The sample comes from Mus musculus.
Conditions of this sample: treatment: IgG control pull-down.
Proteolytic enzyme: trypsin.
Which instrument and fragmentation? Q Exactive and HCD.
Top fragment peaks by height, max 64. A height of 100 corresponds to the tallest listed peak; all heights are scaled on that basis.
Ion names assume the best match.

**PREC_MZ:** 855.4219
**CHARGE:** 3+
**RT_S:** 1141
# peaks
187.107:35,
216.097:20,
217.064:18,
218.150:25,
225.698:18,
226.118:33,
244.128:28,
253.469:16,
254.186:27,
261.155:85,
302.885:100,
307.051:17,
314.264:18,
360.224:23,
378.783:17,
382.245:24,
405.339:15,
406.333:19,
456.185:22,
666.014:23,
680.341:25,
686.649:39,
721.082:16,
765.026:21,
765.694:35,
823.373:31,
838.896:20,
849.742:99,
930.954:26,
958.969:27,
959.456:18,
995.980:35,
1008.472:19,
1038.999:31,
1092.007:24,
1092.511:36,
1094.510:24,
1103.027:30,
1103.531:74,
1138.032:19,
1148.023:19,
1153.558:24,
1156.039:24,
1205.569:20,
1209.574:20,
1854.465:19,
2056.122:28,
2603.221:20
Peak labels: no ion series assigned
Rank 1: no peptide assigned
Measured neutral mass: 2563.244 Da